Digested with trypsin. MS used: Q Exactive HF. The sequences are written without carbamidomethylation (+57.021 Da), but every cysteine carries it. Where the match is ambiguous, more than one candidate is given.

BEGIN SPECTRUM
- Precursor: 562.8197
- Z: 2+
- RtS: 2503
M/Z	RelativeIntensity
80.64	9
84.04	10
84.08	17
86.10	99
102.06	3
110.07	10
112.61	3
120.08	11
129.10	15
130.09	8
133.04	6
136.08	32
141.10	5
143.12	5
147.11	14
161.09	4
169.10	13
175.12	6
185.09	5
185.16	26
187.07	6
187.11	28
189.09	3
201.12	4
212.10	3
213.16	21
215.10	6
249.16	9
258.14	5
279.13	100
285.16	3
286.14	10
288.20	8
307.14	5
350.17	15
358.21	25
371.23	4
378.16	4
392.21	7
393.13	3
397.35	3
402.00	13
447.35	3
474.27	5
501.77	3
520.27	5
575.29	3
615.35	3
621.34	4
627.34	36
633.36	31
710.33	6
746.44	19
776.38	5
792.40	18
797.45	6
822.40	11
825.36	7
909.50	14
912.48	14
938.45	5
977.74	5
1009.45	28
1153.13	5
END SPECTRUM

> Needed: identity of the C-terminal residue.
Lysine (K)

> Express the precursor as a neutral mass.
Mass (neutral) 1123.625 Da, computed as (m/z − 1.00728) × 2.

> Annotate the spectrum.
mz,ion
147.11,y1 +K
358.21,y3 +PN
627.34,y6 +PTA
797.45,y8 +GL
912.48,y9 +D
213.16,b2 +VL
129.10,y1-H2O
130.09,y1-NH3
185.16,a2
286.14,LDG internal
84.08,immonium K-NH3
86.10,immonium L/I

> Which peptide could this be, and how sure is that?
  VLDGLPTAPNK [0.98]

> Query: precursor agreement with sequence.
Error in ppm: +1.0 (calculated m/z 562.8191).

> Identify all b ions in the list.
b2.